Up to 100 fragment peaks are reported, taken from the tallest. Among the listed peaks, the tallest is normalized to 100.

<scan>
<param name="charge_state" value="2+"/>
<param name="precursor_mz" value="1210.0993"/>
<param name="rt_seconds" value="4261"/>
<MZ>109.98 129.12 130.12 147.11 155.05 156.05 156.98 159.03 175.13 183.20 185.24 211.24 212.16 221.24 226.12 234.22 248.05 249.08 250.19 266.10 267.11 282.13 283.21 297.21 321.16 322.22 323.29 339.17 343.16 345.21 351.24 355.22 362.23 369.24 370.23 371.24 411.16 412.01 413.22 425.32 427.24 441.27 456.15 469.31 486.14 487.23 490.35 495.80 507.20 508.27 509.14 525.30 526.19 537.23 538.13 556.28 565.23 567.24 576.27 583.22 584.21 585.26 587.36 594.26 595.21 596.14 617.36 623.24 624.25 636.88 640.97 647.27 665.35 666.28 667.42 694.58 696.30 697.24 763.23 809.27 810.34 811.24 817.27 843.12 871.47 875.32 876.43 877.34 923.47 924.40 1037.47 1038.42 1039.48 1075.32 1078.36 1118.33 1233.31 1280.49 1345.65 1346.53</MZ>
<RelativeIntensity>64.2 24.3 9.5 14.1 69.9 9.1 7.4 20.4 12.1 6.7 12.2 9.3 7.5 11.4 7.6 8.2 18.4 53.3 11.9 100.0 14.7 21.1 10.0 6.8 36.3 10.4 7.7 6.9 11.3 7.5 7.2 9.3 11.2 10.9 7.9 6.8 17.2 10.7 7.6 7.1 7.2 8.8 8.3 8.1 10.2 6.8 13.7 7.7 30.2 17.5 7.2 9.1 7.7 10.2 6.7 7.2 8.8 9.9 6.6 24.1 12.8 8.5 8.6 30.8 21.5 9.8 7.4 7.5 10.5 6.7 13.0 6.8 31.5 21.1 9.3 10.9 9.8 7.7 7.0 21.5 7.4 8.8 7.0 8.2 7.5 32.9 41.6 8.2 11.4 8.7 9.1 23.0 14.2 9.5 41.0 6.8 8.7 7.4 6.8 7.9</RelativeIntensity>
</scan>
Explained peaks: 147.11 y1 +K | 234.22 y2 +S | 321.16 y3 +S | 507.20 y4 +W | 594.26 y5 +S | 665.35 y6 +A | 875.32 y8 +PL | 1345.65 y12 | 266.10 b2 +HQ | 129.12 y1-H2O | 576.27 y5-H2O | 647.27 y6-H2O | 248.05 b2-H2O | 249.08 b2-NH3 | 345.21 b3-H2O | 159.03 imm. W
Possible sequences:
#1 HQPPSEGDILLDNQPLASWSSK | 0.90
Formula: C106H163N29O36 | Matched intensity: 29% | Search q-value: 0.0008 | Precursor neutral mass: 2418.184 Da

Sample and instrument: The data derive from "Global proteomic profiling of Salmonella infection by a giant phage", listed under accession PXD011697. Source species: Salmonella phage SPN3US. Recorded for this sample: material: cells; medium: M9CA medium with glucose. Proteolysis: trypsin. Acquisition instrument: Orbitrap Fusion Lumos. The fragment scans are low resolution (about ±0.5 m/z).